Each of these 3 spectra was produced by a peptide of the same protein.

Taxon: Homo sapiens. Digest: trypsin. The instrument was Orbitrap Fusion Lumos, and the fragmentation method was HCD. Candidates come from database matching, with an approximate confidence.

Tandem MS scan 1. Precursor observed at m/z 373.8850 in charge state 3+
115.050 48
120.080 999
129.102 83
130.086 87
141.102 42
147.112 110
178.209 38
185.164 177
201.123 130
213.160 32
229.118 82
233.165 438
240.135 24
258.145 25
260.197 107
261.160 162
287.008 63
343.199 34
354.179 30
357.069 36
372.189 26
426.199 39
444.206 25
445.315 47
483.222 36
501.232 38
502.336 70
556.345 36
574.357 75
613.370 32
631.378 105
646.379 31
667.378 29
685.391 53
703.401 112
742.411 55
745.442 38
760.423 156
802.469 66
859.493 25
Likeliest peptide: FLVEEK[GG]IK, near certain
Identified fragments:
mz,ion
147.112,y(1)
260.197,y(2)
502.336,y(3)
631.378,y(4)
760.423,y(5)
859.493,y(6)
261.160,b(2)
129.102,y(1)-18
130.086,y(1)-17
613.370,y(4)-18
742.411,y(5)-18
233.165,a(2)
185.164,int. LV-28
201.123,int. VE-28
213.160,int. LV
229.118,int. VE
354.179,int. EK[GG]-18
372.189,int. EK[GG]
483.222,int. EEK[GG]-18
501.232,int. EEK[GG]
120.080,imm. F

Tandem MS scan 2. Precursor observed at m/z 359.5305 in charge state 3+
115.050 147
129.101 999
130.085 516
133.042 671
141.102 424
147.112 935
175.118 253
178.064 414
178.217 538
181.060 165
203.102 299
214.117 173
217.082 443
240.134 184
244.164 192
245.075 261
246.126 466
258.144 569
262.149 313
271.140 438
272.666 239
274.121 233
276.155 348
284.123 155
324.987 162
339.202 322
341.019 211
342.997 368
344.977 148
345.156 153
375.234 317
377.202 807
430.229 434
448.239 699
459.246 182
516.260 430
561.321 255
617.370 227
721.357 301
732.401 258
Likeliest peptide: IK[GG]C[Carbamidomethyl]LATEK, near certain
Identified fragments:
mz,ion
147.112,y(1)
276.155,y(2)
377.202,y(3)
448.239,y(4)
561.321,y(5)
721.357,y(6)
516.260,b(3)
129.101,y(1)-18
130.085,y(1)-17
258.144,y(2)-18
430.229,y(4)-18
339.202,b(2)-17
345.156,int. C[Carbamidomethyl]LA
133.042,imm. C(cam)

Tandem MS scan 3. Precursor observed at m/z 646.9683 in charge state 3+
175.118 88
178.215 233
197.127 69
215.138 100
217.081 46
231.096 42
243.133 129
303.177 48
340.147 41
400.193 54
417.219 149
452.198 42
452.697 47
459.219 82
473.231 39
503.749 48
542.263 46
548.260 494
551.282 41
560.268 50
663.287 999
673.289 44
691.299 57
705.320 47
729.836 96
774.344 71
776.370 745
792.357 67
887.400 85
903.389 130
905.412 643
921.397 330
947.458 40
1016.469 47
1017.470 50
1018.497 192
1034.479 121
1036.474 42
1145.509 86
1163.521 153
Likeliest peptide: TDK[GG]TMTELEIDMNQR, near certain
Identified fragments:
mz,ion
175.118,y(1)
303.177,y(2)
417.219,y(3)
548.260,y(4)
663.287,y(5)
776.370,y(6)
905.412,y(7)
1018.497,y(8)
217.081,b(2)
459.219,b(3)
560.268,b(4)
792.357,b(6)
921.397,b(7)
1034.479,b(8)
1163.521,b(9)
400.193,y(3)-17
887.400,y(7)-18
673.289,b(5)-18
774.344,b(6)-18
903.389,b(7)-18
452.198,b(7)-18^2
1016.469,b(8)-18
1145.509,b(9)-18
215.138,int. EL-28
231.096,int. TE
243.133,int. EL
452.697,b(7)-18^2+i
1017.470,b(8)-18+i

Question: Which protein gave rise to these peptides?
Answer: Ubiquitin carboxyl-terminal hydrolase 5 (USP5, P45974).

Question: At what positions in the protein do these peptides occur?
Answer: TDKTMTELEIDMNQR (289-303), FLVEEKIK (463-470), IKCLATEK (469-476).

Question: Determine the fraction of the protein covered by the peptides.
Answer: 3% coverage, from 29 of 858 residues.